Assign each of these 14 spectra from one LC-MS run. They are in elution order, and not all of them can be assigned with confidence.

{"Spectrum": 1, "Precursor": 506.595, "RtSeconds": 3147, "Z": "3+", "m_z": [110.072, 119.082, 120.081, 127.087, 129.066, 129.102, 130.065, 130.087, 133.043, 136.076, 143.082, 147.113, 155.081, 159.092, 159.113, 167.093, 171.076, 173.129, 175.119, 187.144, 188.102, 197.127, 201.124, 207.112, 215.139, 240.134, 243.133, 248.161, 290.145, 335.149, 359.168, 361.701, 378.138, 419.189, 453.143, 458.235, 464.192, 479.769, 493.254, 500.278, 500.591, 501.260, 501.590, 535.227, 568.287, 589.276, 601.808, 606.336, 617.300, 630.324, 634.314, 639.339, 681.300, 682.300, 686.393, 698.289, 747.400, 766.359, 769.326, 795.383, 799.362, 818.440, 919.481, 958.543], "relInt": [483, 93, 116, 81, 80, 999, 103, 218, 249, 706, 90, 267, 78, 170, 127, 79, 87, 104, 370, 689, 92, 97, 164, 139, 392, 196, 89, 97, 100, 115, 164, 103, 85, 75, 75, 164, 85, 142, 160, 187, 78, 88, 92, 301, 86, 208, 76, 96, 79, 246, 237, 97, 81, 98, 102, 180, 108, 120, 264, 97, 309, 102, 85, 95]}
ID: EKGPWTALSKEDR with an M+1 precursor (very strong)
PTMs: none
Formula: C66H105N19O22
Annotated peaks: imm. W 159.092 | y1 175.119 | b2-H2O 240.134 | y2 290.145 | y3 419.189 | precursor-NH3^3 500.591 | y10^2 601.808 | y5-NH3 617.300 | y11^2 630.324 | y5 634.314 | y6 747.400 | y7 818.440 | y8 919.481

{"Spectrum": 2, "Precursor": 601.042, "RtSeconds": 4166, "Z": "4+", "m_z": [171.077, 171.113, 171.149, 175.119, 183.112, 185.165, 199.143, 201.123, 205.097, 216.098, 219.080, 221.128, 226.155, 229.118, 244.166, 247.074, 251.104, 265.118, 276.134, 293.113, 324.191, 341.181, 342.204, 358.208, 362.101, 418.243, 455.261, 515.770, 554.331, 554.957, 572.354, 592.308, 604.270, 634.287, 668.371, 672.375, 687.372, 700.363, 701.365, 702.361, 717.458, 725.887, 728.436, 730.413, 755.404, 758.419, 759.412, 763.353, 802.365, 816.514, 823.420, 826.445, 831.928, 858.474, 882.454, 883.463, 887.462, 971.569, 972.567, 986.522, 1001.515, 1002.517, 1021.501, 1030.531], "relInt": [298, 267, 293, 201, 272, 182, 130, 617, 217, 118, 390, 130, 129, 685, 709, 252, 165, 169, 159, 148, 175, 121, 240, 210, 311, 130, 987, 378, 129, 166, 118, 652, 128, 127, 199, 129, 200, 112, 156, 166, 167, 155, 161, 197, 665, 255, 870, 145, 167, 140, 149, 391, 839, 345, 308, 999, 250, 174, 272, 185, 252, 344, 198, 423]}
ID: IDMDYTPDKQYTW(+15.99)KIENPK (moderate)
Annotated peaks: a2 201.123 | y2-H2O 226.155 | b2 229.118 | y2 244.166 | y3-NH3 341.181 | y3 358.208 | internal DMD 362.101 | y13^3 554.957 | b10^2 604.270 | y11^2 725.887 | y6 728.436 | y18^3 763.353 | y13-NH3^2 823.420 | y13^2 831.928 | y14^2 882.454 | y16^2 1021.501

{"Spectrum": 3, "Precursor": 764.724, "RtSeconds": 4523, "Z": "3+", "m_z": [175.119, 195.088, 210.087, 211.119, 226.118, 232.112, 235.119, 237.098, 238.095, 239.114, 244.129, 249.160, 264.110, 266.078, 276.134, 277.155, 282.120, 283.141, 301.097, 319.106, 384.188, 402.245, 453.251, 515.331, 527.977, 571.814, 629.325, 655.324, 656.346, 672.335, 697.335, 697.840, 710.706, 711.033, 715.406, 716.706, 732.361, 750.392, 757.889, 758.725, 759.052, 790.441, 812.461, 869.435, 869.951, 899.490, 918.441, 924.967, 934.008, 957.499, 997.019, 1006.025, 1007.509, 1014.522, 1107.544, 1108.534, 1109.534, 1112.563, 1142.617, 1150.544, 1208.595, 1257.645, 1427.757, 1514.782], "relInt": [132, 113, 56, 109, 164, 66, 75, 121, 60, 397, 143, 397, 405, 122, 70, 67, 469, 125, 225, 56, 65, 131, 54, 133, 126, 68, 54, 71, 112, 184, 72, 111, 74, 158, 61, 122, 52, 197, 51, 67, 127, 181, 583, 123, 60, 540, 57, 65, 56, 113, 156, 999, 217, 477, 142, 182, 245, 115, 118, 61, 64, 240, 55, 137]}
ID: (+43.01)-THPGQTISAVDKDSPAEIGGLR (strong)
PTMs: carbamylation on the N-terminus
Formula: C96H158N30O35
Annotated peaks: y1 175.119 | internal HP 235.119 | internal DK 244.129 | b2-H2O 264.110 | b2 282.120 | internal PGQ 283.141 | internal PGQT 384.188 | y4 402.245 | y5 515.331 | y11^2 571.814 | y12^2 629.325 | b13^2 697.335 | b13^2 isotope 697.840 | y7 715.406 | y21^3 716.706 | y15^2 757.889 | precursor-H2O^3 758.725 | precursor-NH3^3 759.052 | y8 812.461 | y9 899.490 | b9-H2O 918.441 | y19^2 957.499 | y20-H2O^2 997.019 | y20^2 1006.025 | y10 1014.522 | y11 1142.617 | b11 1150.544 | y12 1257.645 | y14 1427.757 | y15 1514.782

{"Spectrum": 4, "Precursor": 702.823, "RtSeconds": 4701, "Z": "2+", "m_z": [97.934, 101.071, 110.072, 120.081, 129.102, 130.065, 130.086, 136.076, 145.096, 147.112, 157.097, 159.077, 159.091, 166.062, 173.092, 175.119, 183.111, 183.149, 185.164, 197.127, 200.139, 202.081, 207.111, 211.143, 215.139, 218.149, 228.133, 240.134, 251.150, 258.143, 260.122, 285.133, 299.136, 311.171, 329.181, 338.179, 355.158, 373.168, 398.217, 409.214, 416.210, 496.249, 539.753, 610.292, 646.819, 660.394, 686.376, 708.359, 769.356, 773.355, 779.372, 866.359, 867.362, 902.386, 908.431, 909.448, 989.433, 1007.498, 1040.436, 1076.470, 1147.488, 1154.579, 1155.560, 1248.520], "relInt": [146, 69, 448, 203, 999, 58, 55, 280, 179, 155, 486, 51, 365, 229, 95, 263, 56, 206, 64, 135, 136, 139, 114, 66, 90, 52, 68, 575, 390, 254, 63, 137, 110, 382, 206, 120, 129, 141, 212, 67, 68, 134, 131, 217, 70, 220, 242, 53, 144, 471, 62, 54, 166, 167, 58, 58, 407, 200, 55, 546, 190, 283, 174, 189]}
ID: (+43.01)-ITASSEYNSAYR (strong)
PTMs: carbamylation on the N-terminus
Formula: C59H89N17O23
Annotated peaks: a1 129.102 | imm. Y 136.076 | internal TA-CO 145.096 | b1 157.097 | internal AS 159.077 | internal TA 173.092 | y1 175.119 | internal NS 202.081 | b2-H2O 240.134 | b2 258.143 | internal TAS 260.122 | b3-H2O 311.171 | b3 329.181 | y2 338.179 | y3 409.214 | b4 416.210 | y4 496.249 | y5 610.292 | y6 773.355 | y7 902.386 | y8 989.433 | y9 1076.470 | y10 1147.488 | y11 1248.520

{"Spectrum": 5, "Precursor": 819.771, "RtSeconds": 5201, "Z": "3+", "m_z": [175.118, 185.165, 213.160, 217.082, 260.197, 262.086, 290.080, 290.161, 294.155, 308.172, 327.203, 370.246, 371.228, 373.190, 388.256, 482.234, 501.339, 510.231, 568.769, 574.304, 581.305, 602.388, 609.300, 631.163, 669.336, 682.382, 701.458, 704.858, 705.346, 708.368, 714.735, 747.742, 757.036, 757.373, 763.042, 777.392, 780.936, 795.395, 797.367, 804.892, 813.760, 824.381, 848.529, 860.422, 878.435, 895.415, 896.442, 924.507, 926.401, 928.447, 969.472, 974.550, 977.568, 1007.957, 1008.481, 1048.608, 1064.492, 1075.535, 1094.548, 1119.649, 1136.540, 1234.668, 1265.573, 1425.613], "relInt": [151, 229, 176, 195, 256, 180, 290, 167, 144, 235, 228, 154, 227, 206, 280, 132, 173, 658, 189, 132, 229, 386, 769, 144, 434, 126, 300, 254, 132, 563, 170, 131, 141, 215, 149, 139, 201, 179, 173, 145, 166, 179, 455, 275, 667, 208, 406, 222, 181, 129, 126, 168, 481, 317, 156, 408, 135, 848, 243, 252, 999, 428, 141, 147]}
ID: no confident match

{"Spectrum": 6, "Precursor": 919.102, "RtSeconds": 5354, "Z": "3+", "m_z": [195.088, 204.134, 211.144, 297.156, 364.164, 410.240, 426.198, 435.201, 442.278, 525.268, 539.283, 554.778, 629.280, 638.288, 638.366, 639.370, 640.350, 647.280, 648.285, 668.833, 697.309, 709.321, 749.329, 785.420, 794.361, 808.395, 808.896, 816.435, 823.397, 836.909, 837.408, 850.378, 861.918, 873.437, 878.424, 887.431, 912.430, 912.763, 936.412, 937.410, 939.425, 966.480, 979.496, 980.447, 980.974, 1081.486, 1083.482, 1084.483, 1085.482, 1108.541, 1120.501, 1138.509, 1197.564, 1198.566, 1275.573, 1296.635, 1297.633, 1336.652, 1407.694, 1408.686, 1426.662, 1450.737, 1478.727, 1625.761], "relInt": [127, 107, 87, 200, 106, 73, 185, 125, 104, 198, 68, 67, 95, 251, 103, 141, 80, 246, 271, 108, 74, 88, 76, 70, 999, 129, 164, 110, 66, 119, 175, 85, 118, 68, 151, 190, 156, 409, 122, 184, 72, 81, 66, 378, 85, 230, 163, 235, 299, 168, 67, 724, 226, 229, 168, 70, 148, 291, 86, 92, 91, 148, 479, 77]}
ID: ATLRGPGYYELDAAHGTWPASGFC(+57.02)R with an M+2 precursor (very strong)
PTMs: carbamidomethylation on C24
Formula: C123H177N35O36S
Annotated peaks: internal HG 195.088 | b4 442.278 | b10^2 554.778 | y11-H2O^2 629.280 | y11^2 638.288 | b12^2 668.833 | y6 697.309 | y13^2 709.321 | y7 794.361 | b15^2 808.395 | b15^2 isotope 808.896 | b8 816.435 | b16^2 836.909 | b16^2 isotope 837.408 | b17-H2O^2 878.424 | b17^2 887.431 | precursor-H2O^3 912.430 | precursor-NH3^3 912.763 | b9 979.496 | y8 980.447 | y9 1081.486 | b10 1108.541 | y10-H2O 1120.501 | y10 1138.509 | y11 1275.573 | b12 1336.652 | b13 1407.694 | b13 isotope 1408.686 | a14 1450.737 | b14 1478.727

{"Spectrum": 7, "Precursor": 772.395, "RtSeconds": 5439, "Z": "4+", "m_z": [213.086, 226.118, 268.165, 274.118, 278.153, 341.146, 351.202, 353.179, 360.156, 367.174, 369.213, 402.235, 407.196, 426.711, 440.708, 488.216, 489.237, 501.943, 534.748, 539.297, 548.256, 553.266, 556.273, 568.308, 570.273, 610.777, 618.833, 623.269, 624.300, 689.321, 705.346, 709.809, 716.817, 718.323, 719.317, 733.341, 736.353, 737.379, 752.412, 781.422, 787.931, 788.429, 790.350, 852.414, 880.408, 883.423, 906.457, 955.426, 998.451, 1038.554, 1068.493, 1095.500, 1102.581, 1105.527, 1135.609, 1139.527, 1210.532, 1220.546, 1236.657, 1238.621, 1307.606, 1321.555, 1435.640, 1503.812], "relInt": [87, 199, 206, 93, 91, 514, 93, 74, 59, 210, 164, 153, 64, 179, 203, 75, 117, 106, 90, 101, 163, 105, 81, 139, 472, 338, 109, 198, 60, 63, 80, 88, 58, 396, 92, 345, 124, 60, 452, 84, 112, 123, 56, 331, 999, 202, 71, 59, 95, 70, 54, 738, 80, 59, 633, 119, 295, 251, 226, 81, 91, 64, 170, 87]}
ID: ISNAHTIGC(+57.02)NAVSWAPAVTPGSILEHPASK with an M+1 precursor (strong)
PTMs: carbamidomethylation on C9
Formula: C135H213N39O42S
Annotated peaks: internal PAV 268.165 | internal PAVT 369.213 | y4 402.235 | y15^3 501.943 | b10^2 534.748 | y5 539.297 | y11^2 568.308 | y12^2 618.833 | y15^2 752.412 | y7 781.422 | y16^2 787.931 | y16^2 isotope 788.429 | y10 1038.554 | b10 1068.493 | y11 1135.609 | b11 1139.527 | y12 1236.657 | b13-H2O 1307.606 | y15 1503.812

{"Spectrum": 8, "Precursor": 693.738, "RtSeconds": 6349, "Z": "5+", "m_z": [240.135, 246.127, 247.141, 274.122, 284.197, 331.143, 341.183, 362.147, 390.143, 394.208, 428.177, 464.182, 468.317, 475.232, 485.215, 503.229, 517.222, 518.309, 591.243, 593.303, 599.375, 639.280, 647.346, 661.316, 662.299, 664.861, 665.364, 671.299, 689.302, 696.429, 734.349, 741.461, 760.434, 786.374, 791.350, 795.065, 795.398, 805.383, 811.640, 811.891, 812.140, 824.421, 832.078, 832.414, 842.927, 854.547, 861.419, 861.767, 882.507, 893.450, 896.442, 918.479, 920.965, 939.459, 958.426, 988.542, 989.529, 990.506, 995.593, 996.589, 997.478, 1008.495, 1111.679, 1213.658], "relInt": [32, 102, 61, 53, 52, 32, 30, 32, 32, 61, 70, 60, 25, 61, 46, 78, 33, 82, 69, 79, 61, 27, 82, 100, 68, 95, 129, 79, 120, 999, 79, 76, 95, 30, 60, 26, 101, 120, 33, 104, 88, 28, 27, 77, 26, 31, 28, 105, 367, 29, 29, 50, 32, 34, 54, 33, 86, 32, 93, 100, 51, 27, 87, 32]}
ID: AFPSDQYAAQSQVHFHGFDPDKDIIEVFPR with an M+3 precursor (strong)
PTMs: none
Formula: C159H225N41O47
Annotated peaks: y4 518.309 | y5 647.346 | y11^2 664.861 | y11^2 isotope 665.364 | y6 760.434 | y20^3 795.065 | y20^3 isotope 795.398 | y14^2 824.421 | y22^3 861.419 | y24^3 939.459 | y8 988.542 | y10-H2O 1213.658

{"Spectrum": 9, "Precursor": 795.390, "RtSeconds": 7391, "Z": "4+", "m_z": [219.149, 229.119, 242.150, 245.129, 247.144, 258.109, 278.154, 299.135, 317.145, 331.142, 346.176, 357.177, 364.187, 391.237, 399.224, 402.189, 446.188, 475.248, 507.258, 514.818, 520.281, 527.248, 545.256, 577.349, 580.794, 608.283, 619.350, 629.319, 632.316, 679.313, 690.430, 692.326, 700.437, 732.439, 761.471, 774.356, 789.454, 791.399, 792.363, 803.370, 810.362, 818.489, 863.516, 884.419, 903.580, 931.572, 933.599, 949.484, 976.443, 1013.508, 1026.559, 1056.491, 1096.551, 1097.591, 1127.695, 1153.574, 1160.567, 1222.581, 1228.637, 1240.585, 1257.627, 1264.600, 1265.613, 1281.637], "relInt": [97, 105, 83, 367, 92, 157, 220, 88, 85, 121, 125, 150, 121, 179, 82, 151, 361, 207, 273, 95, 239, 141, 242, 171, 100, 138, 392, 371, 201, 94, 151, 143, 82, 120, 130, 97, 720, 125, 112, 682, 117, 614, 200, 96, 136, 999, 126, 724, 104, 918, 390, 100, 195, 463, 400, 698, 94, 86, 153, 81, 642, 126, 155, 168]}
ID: no peptide assigned

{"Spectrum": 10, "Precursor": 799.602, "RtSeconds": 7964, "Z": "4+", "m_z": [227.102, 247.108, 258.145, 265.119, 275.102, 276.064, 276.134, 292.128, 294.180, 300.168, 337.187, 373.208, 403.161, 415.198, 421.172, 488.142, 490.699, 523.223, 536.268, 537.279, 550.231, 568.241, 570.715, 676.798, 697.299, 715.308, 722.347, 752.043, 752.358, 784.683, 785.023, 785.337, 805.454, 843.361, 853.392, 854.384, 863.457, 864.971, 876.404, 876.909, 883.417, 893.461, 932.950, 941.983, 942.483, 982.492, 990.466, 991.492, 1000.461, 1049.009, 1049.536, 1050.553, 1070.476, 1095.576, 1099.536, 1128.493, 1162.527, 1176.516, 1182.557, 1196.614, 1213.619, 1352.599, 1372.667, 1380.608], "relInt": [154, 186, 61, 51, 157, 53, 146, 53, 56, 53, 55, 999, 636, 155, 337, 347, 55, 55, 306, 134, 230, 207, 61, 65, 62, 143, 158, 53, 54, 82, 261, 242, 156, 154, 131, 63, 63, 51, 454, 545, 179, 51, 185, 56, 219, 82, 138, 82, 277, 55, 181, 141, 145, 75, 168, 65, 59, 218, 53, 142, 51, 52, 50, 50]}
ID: EYQFFQPDC(+57.02)DLGGGAHC(+57.02)IVFMWYPEK with an M+1 precursor (very strong)
PTMs: carbamidomethylation on C9 and carbamidomethylation on C17
Formula: C147H200N34O41S3
Annotated peaks: internal PE 227.102 | y2-H2O 258.145 | a2 265.119 | b2-H2O 275.102 | internal DC(+57.02) 276.064 | internal QF 276.134 | internal YQ 292.128 | y3 373.208 | b3-H2O 403.161 | b3 421.172 | internal PDC(+57.02)D 488.142 | y4 536.268 | b4-H2O 550.231 | b4 568.241 | b5-H2O 697.299 | b5 715.308 | y5 722.347 | y20^3 784.683 | y20^3 isotope 785.023 | b6 843.361 | y6 853.392 | y15^2 876.404 | y15^2 isotope 876.909 | y16^2 932.950 | y17^2 990.466 | y7 1000.461 | y18^2 1070.476 | y8 1099.536 | y20^2 1176.516

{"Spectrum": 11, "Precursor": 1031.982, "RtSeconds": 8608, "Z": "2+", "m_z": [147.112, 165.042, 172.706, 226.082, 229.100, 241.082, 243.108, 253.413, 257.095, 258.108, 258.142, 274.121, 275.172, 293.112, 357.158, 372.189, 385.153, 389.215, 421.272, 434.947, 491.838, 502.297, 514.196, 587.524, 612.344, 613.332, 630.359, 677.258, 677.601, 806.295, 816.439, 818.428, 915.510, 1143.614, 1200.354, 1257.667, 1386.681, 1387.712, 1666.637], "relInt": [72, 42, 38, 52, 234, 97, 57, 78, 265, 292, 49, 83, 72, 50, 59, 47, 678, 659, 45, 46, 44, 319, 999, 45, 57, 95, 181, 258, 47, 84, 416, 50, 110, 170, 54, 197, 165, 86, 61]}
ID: C(+39.99)LQEYENLDVWQINQK (moderate)
Annotated peaks: y1 147.112 | a2 229.100 | internal NQ 243.108 | b2 257.095 | internal QE 258.108 | y2-NH3 258.142 | y2 275.172 | internal EY 293.112 | a3 357.158 | y3-NH3 372.189 | b3 385.153 | y3 389.215 | y4 502.297 | b4 514.196 | y5-NH3 613.332 | y5 630.359 | b5 677.258 | b6 806.295 | y6 816.439 | y7 915.510 | y9 1143.614 | y10 1257.667 | y11 1386.681

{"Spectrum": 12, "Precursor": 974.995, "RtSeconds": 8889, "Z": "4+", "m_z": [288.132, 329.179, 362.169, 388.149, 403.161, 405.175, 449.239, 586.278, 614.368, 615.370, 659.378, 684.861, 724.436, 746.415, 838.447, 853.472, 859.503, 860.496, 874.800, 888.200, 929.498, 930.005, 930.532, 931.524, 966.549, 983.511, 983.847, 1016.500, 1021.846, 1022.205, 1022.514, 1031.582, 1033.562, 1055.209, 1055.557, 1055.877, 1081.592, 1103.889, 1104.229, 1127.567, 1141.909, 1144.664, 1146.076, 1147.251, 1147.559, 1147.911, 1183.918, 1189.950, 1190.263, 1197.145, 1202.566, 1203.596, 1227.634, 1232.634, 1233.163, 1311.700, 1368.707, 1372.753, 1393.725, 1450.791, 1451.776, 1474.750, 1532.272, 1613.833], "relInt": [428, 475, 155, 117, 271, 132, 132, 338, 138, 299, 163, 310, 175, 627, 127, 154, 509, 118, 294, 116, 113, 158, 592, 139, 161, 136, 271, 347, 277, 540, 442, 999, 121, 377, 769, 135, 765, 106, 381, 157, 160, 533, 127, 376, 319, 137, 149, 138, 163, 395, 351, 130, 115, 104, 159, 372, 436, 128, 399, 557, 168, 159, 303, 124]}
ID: SQIQEFVDYYGTAGVQHIALNTSDIITAISNLKER with an M+2 precursor (weak); or SQIQEFVDYYGTAGVQHIALN(+0.98)TSDIITAISNLKER with an M+1 precursor (very weak); or SQIQEFVDYYGTAGVQ(+0.98)HIALNTSDIITAISNLKER with an M+1 precursor (very weak)
Annotated peaks for the leading candidate: b3 329.179 | internal FVD 362.169 | internal QEF 405.175 | b5 586.278 | y5 659.378 | y6 746.415 | y7 859.503 | y25^3 874.800 | y17^2 930.005 | y8 930.532 | y27^3 983.511 | y27^3 isotope 983.847 | y28^3 1021.846 | y9 1031.582 | y30^3 1103.889 | y30^3 isotope 1104.229 | y10 1144.664 | y22^2 1197.145 | y25^2 1311.700 | y12 1372.753 | y27^2 1474.750 | y28^2 1532.272

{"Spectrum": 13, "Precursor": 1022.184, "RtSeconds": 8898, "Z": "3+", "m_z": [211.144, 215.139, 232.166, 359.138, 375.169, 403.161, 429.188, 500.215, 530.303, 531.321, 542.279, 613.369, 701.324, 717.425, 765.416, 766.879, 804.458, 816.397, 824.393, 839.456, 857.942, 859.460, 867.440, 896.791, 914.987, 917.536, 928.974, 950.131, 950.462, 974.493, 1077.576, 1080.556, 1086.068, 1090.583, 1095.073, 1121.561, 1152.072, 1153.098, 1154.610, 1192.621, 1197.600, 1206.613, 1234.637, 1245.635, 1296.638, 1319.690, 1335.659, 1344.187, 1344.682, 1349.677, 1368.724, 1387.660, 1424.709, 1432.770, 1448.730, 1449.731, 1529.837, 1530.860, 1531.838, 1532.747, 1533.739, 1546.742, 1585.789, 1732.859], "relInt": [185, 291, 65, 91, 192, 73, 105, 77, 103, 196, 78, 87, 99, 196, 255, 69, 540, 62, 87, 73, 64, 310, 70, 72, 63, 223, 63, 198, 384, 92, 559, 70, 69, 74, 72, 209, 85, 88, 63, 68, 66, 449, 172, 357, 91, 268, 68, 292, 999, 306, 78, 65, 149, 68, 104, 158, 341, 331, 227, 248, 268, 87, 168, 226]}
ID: TLC(+57.02)PTWDQTLIFHVDLFDSLENIQR with an M+3 precursor (strong)
PTMs: carbamidomethylation on C3
Formula: C138H209N35O42S
Annotated peaks: b2 215.139 | internal C(+57.02)PT 359.138 | b3 375.169 | internal TWD 403.161 | internal PTWD 500.215 | y4 530.303 | y7 859.460 | y8 974.493 | y18-NH3^2 1086.068 | y9 1121.561 | y19^2 1152.072 | y10 1234.637 | y22-NH3^2 1335.659 | y22^2 1344.187 | y22^2 isotope 1344.682 | y11 1349.677 | y12 1448.730 | y12 isotope 1449.731 | y13 1585.789 | y14 1732.859

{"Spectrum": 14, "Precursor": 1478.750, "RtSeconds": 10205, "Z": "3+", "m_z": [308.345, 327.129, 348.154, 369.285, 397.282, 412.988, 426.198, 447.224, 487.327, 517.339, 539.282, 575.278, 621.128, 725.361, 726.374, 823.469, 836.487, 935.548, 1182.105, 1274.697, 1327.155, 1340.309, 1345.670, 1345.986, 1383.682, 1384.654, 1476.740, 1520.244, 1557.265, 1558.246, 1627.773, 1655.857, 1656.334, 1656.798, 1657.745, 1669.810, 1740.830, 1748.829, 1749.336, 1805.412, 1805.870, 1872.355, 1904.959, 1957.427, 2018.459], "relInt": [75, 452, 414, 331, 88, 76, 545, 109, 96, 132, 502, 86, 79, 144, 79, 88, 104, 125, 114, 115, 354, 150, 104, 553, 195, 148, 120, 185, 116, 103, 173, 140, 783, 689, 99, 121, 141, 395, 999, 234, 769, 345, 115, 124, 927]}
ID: LGIIPNDVIWGSQSGELFTYQ(+0.98)SEDFMRPVISDVSYLLNK with an M+2 precursor (moderate); or LGIIPNDVIWGSQSGELFTYQSEDFMRPVISDVSYLLN(+0.98)K with an M+2 precursor (very weak)
Annotated peaks for the leading candidate: internal PND 327.129 | a4 369.285 | b4 397.282 | internal PNDV 426.198 | internal GELF 447.224 | y4 487.327 | internal PNDVI 539.282 | internal PNDVIW 725.361 | y7 836.487 | b9 935.548 | y22^2 1327.155 | y23^2 1383.682 | y25^2 1476.740 | y26^2 1520.244 | y28^2 1627.773 | y30-NH3^2 1740.830 | y30^2 1749.336 | y31^2 1805.870 | y35^2 2018.459

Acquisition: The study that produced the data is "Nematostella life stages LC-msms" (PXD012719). Source species: Nematostella vectensis. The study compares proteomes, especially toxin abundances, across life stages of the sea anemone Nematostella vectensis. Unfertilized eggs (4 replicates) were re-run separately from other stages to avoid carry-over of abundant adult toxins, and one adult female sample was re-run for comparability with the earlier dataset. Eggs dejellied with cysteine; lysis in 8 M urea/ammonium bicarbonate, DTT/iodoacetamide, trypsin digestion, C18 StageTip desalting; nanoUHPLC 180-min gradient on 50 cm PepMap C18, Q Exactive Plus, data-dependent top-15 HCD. The proteins were cleaved with trypsin. Precursor fragmentation: HCD.